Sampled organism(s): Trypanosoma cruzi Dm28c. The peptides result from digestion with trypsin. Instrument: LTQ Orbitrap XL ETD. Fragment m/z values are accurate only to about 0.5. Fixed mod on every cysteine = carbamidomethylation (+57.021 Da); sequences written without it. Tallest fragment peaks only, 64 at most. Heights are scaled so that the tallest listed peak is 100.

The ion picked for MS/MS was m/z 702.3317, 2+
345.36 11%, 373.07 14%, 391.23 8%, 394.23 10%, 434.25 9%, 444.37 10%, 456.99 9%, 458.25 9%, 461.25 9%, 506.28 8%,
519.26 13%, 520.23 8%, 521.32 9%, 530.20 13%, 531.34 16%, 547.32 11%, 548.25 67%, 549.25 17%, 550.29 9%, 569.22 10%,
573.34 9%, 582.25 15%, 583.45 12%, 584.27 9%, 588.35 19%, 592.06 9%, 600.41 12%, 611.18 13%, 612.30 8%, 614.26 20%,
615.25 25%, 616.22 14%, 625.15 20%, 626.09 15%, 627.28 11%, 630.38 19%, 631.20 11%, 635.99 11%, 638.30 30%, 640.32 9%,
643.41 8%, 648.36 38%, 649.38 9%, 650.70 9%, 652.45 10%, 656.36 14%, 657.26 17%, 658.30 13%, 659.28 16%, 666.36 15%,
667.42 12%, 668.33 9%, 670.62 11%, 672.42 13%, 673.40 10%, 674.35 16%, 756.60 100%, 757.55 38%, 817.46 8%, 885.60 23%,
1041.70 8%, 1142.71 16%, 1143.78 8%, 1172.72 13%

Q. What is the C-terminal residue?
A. Arginine [R].

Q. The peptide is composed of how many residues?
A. 13 residues long.

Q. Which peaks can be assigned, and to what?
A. 345.36 y3 | 444.37 y4 | 531.34 y5 | 588.35 y6 | 756.60 y8 | 885.60 y9 | 1142.71 y11 | 391.23 b3 | 519.26 b4 | 648.36 b5 | 1172.72 b11 | 630.38 b5-H2O | 649.38 b5+i | 757.55 y8+i | 1143.78 y11+i

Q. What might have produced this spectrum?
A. TCEQEPAGSVIGR (confidence 99%)